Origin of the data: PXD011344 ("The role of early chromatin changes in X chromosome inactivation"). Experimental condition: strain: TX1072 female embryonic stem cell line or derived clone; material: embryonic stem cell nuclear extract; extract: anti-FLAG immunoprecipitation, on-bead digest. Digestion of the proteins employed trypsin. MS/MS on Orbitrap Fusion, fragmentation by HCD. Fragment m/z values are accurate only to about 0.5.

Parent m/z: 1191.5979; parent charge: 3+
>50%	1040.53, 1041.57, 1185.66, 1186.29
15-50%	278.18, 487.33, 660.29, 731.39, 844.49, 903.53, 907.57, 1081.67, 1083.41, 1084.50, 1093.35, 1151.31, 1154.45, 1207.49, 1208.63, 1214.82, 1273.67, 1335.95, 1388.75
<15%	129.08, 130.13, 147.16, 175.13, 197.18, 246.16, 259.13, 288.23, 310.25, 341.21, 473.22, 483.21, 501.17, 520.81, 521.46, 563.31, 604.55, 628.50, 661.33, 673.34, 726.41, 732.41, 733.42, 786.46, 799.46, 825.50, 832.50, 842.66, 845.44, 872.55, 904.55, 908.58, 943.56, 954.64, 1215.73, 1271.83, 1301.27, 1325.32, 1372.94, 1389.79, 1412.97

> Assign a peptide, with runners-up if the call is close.
1) RALEQQVEEMKTQLEELEDELQATEDAKLR (high, 99%)

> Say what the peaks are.
129.08 → a1
175.13 → y1
288.23 → y2
341.21 → b3
487.33 → y4
726.41 → b6
731.39 → y6
732.41 → y6+i
786.46 → b13²⁺
825.50 → b7
832.50 → y7
903.53 → y8
904.55 → y8+i
907.57 → b15²⁺
954.64 → b8
1083.41 → b9
1084.50 → b18-NH3²⁺ or b18-H2O²⁺
1093.35 → b18²⁺
1185.66 → p-H2O³⁺
1271.83 → b21²⁺
1273.67 → y11
1301.27 → y22-H2O²⁺
1335.95 → b22²⁺
1388.75 → y12
1389.79 → y12+i

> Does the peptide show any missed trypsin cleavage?
The count is 3, after R1, K11 and K28.